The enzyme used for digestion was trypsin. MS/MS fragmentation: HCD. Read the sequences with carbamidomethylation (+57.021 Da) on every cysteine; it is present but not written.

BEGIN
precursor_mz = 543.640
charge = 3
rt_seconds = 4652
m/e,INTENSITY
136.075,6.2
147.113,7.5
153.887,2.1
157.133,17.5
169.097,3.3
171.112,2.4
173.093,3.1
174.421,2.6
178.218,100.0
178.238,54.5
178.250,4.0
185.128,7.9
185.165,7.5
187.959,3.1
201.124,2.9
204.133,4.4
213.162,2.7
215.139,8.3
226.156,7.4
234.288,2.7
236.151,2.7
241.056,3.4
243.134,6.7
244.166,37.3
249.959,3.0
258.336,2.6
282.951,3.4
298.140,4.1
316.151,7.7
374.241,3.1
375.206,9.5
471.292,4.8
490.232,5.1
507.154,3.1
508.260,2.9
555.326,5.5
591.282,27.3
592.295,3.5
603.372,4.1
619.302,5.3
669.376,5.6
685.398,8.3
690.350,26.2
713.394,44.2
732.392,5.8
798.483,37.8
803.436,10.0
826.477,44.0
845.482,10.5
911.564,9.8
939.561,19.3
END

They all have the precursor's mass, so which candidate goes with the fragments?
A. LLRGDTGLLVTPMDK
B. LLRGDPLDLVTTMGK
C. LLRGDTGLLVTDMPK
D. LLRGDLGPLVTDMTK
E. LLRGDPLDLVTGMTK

Answer: C (LLRGDTGLLVTDMPK).

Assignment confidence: confident, 99%
Matched peaks:
b7: 713.394
b8: 826.477
a8: 798.483
y2: 244.166
y5: 591.282
y6: 690.350
b9: 939.561
y7: 803.436
a9: 911.564
y3: 375.206
a7: 685.398
int(VTD): 316.151
y1: 147.113
y2-H2O: 226.156
b5: 555.326
y4: 490.232
int(VTD-H2O): 298.140